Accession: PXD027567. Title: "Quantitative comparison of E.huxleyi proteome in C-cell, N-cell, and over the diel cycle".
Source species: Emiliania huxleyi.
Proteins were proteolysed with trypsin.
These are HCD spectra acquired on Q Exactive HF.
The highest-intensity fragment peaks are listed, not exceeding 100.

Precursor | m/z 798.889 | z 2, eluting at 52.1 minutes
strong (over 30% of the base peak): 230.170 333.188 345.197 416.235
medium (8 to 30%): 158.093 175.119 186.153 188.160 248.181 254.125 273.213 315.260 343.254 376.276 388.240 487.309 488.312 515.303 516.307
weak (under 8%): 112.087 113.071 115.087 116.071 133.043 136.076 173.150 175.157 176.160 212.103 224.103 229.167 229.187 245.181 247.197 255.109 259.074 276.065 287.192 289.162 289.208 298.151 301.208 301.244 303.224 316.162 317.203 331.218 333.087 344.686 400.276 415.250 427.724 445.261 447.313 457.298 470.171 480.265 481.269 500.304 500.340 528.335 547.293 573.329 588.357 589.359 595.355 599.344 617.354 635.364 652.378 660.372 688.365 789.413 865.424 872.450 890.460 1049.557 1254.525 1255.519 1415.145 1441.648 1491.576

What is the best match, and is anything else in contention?
(+229.16)-LGGAC(+57.02)TTVC(+57.02)DGTR (confidence 99%)

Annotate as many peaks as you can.
112.087 imm. R-NH3, 133.043 imm. C(cam), 158.093 y1-NH3, 175.119 y1, 230.170 whole tag, 315.260 a1, 316.162 y3-NH3, 333.087 internal-C(+57.02)DG, 333.188 y3, 343.254 b1, 400.276 b2, 457.298 b3, 500.340 a4, 528.335 b4, 660.372 a5, 688.365 b5, 789.413 b6, 872.450 b7-H2O, 890.460 b7, 1254.525 y12, 1255.519 y12 M+1

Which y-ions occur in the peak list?
y1, y3 and y12.